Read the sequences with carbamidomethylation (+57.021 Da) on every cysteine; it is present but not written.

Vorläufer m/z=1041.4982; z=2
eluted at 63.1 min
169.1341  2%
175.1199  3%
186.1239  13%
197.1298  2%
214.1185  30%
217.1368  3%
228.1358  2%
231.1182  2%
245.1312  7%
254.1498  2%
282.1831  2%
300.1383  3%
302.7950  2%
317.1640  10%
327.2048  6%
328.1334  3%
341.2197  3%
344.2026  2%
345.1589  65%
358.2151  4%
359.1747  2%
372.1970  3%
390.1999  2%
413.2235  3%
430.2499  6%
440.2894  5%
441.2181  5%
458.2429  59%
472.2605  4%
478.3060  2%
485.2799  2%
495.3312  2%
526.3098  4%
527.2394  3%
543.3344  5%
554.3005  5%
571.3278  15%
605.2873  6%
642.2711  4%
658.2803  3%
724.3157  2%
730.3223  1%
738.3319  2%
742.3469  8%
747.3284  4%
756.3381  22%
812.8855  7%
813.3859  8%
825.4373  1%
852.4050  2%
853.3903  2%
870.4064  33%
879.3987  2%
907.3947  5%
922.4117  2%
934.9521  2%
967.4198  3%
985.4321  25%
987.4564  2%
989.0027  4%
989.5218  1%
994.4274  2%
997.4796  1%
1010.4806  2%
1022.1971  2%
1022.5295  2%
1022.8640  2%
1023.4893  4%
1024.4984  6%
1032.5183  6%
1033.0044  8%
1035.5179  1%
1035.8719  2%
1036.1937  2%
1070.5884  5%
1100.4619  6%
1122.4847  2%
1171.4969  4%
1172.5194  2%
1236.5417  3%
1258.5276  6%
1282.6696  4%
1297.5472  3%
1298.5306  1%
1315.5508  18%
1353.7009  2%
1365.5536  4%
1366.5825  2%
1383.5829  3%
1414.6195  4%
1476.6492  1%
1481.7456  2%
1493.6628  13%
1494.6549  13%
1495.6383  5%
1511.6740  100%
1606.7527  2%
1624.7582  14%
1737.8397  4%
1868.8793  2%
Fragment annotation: PV-CO internal (169.13), a(2) (186.12), PV internal (197.13), b(2) (214.12), ML-CO internal (217.14), VM internal (231.12), ML internal (245.13), PVG internal (254.15), a(3) (317.16), b(3)-NH3 (328.13), VML internal (344.20), b(3) (345.16), MLL internal (358.22), y(3) (390.20), a(4) (430.25), b(4)-NH3 (441.22), b(4) (458.24), a(5) (543.33), b(5)-NH3 (554.30), b(5) (571.33), y(5) (605.29), y(13)^2 (658.28), y(6) (742.35), y(15)-H2O^2 (747.33), y(15)^2 (756.34), y(16)^2 (812.89), y(7) (813.39), y(8) (870.41), y(18)^2 (934.95), y(9)-H2O (967.42), y(9) (985.43), y(10) (1100.46), y(11) (1171.50), y(12) (1258.53), y(13)-H2O (1297.55), y(13)-NH3 (1298.53), y(13) (1315.55), y(14) (1414.62), y(15)-H2O (1493.66), y(15)-NH3 (1494.65), y(15) (1511.67), y(16)-H2O (1606.75), y(16) (1624.76), y(17) (1737.84), y(18) (1868.88)
Call: NVMLLPVGSADDGAHSQNEK
Reliability: 99%
Could also be: none close
Precursor mass error: -1.4 ppm
Matched intensity: 78%
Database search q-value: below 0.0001
Organism: Mus musculus
Observed mass: 2080.982 Da
Order not fixed by the main ion series: N1-V2, S16-Q17, N18-K20

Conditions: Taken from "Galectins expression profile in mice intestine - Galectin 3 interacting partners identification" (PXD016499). Taxonomy: Mus musculus. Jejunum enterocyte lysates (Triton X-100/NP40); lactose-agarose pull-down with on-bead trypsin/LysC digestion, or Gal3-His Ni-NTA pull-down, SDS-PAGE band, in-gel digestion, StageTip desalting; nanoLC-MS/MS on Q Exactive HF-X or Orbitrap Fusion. Sample details: strain: C57BL/6; material: jejunum enterocytes. Digested with trypsin. The experiment used HCD for fragmentation.